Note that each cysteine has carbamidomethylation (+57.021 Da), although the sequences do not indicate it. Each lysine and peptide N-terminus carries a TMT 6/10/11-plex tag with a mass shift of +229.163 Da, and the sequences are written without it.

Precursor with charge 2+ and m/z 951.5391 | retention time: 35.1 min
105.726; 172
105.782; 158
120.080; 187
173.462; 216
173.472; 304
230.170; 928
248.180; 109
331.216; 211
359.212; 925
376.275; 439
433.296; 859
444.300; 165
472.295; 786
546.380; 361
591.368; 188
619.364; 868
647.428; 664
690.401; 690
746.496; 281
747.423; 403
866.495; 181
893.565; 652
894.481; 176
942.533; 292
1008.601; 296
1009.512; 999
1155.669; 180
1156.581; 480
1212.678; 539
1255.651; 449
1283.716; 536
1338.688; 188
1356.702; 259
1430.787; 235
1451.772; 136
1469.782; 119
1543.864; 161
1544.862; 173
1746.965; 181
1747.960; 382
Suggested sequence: ELFAGFDFVTIGK
Match confidence: 0.99
Lower-ranked matches: nothing close
Modified residues: only the fixed ones
Formula: C86[13C]8H142N16[15N]2O23
Calculated monoisotopic mass: 1901.0704 Da
Share of listed intensity explained: 85%
Bond coverage: 11 of 12
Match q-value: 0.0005
Species: Chaetomium thermophilum
Order taken from the database: F6-D7
Fragment matches: 376.28: y1; 433.30: y2; 546.38: y3; 647.43: y4; 746.50: y5; 893.57: y6; 1212.68: y9; 1283.72: y10; 1430.79: y11; 1543.86: y12; 359.21: b1; 472.30: b2; 619.36: b3; 690.40: b4; 747.42: b5; 1009.51: b7; 1156.58: b8; 1255.65: b9; 1356.70: b10; 1469.78: b11; 1338.69: b10-H2O; 1451.77: b11-H2O; 331.22: a1; 444.30: a2; 591.37: a3; 942.53: p-H2O^2; 120.08: imm F; 230.17: cleaved tag; 1544.86: y12+i

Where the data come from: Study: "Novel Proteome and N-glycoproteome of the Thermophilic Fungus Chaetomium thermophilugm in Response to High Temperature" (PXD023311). Species sampled: Thermochaetoides thermophila. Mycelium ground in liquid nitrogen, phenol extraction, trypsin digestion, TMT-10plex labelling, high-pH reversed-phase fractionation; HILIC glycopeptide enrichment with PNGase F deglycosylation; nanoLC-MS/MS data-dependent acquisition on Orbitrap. The sample: strain: CGMCC 3.17990; material: mycelium; medium: CCM medium; time: 3 days growth; temperature: 30, 50 and 55 °C mixed in one TMT set; fraction: 16. Digestion protease: trypsin. The peptide ions were fragmented by HCD; the mass spectrometer was Q Exactive Plus.